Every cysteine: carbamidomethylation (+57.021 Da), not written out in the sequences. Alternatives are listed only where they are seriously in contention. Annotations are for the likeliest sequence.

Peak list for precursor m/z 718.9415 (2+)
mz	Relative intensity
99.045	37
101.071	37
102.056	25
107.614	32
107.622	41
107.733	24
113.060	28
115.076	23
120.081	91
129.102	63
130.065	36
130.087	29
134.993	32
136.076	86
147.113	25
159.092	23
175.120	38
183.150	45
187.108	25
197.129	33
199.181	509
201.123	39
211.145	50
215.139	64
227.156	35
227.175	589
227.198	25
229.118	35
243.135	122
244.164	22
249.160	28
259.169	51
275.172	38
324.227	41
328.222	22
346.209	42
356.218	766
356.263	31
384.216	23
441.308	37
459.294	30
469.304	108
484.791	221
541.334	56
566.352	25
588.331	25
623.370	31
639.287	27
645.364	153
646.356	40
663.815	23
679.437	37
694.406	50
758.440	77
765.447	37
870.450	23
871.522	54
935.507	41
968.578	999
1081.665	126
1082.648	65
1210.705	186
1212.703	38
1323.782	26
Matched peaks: 147.113 y1+ +K | 275.172 y3+ +AG | 346.209 y4+ +A | 459.294 y5+ +L | 588.331 y6+ +E | 645.364 y7+ +G | 758.440 y8+ +L | 871.522 y9+ +L | 968.578 y10+ +P | 484.791 y10++ | 1081.665 y11+ +L | 541.334 y11++ | 1210.705 y12+ +E | 1323.782 y13+ +L | 227.175 b2+ +LL | 356.218 b3+ +E | 469.304 b4+ +L | 566.352 b5+ +P | 679.437 b6+ +L | 129.102 y1-H2O+ | 130.087 y1-NH3+ | 187.108 y2-NH3+ | 199.181 a2+ | 328.222 a3+ | 441.308 a4+ | 183.150 LP-CO internal | 211.145 LP internal | 215.139 LE-CO internal | 243.135 LE internal | 324.227 LPL internal | 102.056 immonium E
Interpretation: LLELPLLGELAAGK (0.99)
Modified residues: none
Molecular formula: C67H117N15O19
Calculated monoisotopic mass: 1435.8650 Da
Precursor error: +2.4 ppm
Bonds covered: 12 of 13
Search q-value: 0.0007
Taxon: Pristionchus pacificus
Observed mass: 1435.868 Da
Residues the ladder does not order: A12-G13

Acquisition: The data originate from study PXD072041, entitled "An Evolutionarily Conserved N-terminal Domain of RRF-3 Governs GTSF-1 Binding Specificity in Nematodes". Organisms in this study: Caenorhabditis briggsae and Pristionchus pacificus. Sample conditions: material: whole animals (gravid adults); genotype: wild type; treatment: IgG control (rabbit IgG); time: adult; extract: immunoprecipitation. Protease used: trypsin. These are HCD spectra acquired on Q Exactive Plus.